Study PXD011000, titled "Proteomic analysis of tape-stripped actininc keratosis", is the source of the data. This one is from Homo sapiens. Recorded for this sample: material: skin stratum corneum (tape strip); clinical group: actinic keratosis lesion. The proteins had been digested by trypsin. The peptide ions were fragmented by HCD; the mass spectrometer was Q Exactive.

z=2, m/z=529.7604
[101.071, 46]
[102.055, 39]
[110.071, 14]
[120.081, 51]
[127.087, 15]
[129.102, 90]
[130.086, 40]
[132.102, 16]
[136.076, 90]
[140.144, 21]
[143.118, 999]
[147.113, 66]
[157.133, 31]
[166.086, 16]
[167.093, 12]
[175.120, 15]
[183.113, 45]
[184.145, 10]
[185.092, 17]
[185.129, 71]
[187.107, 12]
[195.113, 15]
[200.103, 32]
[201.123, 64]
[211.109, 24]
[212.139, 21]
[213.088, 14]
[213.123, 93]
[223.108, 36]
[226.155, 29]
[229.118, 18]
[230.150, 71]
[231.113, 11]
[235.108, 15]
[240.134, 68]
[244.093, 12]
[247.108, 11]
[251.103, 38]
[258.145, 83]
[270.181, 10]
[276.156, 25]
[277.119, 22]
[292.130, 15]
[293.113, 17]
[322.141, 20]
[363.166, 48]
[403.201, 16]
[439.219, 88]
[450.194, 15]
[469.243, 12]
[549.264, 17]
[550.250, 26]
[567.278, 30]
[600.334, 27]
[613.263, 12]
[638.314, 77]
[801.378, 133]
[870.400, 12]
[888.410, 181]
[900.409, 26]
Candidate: [Carbamidomethyl]-ISYAQYEK
Confidence: good, 85%
Not ruled out: something else - speculative, 15%
PTMs: carbamidomethylation on the N-terminus
Elemental formula: C48H71N11O16
Calculated mass: 1057.5080 Da
Mass error: -1.7 ppm
Matched intensity: 76%
Bonds covered: 7 of 7
Protein match: Protein-glutamine gamma-glutamyltransferase E (TGM3, Q08188)
Location: 555-562
Taxon: Homo sapiens
Fragment matches:
143.118,a1
888.410,y7
801.378,y6
136.076,Imm-Y
129.102,y1-18
439.219,y3
258.145,b2
638.314,y5
230.150,a2
240.134,b2-18
147.113,y1
363.166,YAQ internal
101.071,Imm-Q
130.086,y1-17
102.055,Imm-E
251.103,SY internal
223.108,SY-28 internal
200.103,AQ internal
567.278,y4
550.250,y4-17
276.156,y2
322.141,SYA internal
293.113,YE internal
549.264,y4-18
403.201,b3-18
235.108,YA internal
292.130,QY internal
870.400,y7-18